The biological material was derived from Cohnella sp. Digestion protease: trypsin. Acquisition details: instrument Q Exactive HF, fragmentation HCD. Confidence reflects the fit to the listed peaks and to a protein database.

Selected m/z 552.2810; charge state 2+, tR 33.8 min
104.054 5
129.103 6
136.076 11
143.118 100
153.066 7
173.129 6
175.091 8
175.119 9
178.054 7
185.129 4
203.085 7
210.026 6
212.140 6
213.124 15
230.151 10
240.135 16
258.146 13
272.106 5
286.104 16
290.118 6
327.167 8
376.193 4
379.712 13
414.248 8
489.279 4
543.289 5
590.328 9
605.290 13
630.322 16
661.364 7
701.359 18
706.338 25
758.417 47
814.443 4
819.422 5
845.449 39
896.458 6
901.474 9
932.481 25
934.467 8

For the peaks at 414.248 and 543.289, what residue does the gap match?
Difference 129.041, in line with glutamate (E) (residue mass 129.043).

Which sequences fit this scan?
MASLASEPAAR 0.99

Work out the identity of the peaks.
175.119 = y1, 414.248 = y4, 543.289 = y5, 630.322 = y6, 701.359 = y7, 814.443 = y8, 901.474 = y9, 203.085 = b2, 290.118 = b3, 272.106 = b3-H2O, 175.091 = a2, 104.054 = immonium M

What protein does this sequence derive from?
5-methyltetrahydropteroyltriglutamate--homocysteine methyltransferase (metE, A0ABT6TE41, Cohnella hashimotonis), residues 400 to 410.

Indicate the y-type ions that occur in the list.
y1, y4, y5, y6, y7, y8 and y9.